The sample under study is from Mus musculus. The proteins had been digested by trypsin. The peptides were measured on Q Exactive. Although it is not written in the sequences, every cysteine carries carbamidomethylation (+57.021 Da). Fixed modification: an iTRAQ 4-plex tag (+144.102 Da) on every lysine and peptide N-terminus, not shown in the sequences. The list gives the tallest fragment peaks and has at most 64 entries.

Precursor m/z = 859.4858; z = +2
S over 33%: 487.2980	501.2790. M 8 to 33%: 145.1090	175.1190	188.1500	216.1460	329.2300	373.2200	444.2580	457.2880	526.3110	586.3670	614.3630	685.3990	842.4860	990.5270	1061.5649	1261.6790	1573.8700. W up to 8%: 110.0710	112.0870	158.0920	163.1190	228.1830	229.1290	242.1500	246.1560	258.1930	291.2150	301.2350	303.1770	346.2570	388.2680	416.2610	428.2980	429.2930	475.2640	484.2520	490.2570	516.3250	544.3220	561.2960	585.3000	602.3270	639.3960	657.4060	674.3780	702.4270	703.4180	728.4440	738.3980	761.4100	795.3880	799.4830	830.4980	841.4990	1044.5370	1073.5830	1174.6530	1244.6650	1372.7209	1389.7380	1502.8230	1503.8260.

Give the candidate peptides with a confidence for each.
ALQSLACGKPTQR (very strong, 99%)

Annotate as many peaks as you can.
ion	m/z
imm(R-NH3)	112.0870
whole tag	145.1090
y1-NH3	158.0920
y1	175.1190
a1	188.1500
b1	216.1460
internal LQ	242.1500
a2	301.2350
y2	303.1770
b2	329.2300
a3	429.2930
b3	457.2880
y4-NH3	484.2520
internal CGK	490.2570
y4	501.2790
a4	516.3250
b4-H2O	526.3110
b4	544.3220
internal ACGK	561.2960
b5-H2O	639.3960
b5	657.4060
b6	728.4440
y6	830.4980
y7	990.5270
y8-NH3	1044.5370
y8	1061.5649
y9	1174.6530
y10-NH3	1244.6650
y10	1261.6790
y11-NH3	1372.7209
y11	1389.7380
y12	1502.8230
y12 isotope	1503.8260

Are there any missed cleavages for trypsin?
None.

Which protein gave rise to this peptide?
Cullin-3 (Cul3, Q9JLV5), residues 630 to 642 (other genes whose proteins hold it: 1).

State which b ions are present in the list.
b1, b2, b3, b4, b5 and b6.

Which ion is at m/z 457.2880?
You are looking at b3 at m/z 457.2880, which corresponds to the first 3 residues (ALQ), charge 1+.